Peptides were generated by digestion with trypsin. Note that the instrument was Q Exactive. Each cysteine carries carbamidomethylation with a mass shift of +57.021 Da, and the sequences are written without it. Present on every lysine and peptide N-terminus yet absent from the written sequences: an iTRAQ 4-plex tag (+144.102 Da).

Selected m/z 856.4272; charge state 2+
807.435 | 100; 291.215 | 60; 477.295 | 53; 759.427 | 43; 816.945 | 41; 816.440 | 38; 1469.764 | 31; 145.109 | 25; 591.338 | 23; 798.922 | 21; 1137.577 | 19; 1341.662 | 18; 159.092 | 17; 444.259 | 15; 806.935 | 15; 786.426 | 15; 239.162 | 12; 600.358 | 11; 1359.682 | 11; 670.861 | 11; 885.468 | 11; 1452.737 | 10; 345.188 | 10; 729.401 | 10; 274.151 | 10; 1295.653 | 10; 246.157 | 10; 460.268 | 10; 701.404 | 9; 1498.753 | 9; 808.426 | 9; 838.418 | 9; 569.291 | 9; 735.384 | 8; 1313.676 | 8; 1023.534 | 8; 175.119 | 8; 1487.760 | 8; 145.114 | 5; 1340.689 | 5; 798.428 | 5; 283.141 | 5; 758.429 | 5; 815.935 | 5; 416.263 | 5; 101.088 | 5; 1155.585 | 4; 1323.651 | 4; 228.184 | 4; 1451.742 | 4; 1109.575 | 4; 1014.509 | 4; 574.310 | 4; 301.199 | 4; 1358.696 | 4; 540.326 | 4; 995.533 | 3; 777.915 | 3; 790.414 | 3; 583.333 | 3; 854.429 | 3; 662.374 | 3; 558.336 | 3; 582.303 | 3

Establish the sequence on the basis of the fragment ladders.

With a charge of 2+, the precursor at m/z 856.4272 amounts to 1710.840 Da as a neutral molecule.

y-ion series, C-terminus onward, starting at 19.018 (water plus a proton):
y1 291.215: +272.197 = K(+144.10)
y2 477.295: +186.080 = W
y3 591.338: +114.043 = N
y4 662.374: +71.036 = A
y5 759.427: +97.053 = P
Last y ion to whole peptide (MH+): 952.42 = a stretch that the mass alone does not identify

b series from the N-terminal end, starting value H+ (1.007):
b1 274.151: +273.144 = E with the terminal +144.10
b2 345.188: +71.037 = A
b3 444.259: +99.071 = V
b4 600.358: +156.099 = R
b5 729.401: +129.043 = E
b6 786.426: +57.025 = G

The complement of y 759.427 lies 167.00 from b 786.426: S(+79.97)

Answer: the peptide is EAVREGS[+79.9663]PANWK, with calculated mass 1710.833 Da.

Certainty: 99%
Peak labels: prec-98^2 = 807.435; y1 = 291.215; y2 = 477.295; y5 = 759.427; intact tag = 145.109; y3 = 591.338; b10-98 = 1137.577; imm W = 159.092; b3 = 444.259; b6 = 786.426; b4 = 600.358; y11-98^2 = 670.861; y7-98 = 885.468; b2 = 345.188; b5 = 729.401; b1 = 274.151; a1 = 246.157; y2-17 = 460.268; a5 = 701.404; b10-98^2 = 569.291; b9-98 = 1023.534; int PAN = 283.141; a6 = 758.429; a3 = 416.263; b11-98 = 1323.651; y8-98 = 1014.509; y3-17 = 574.310; b4-17 = 583.333; y4 = 662.374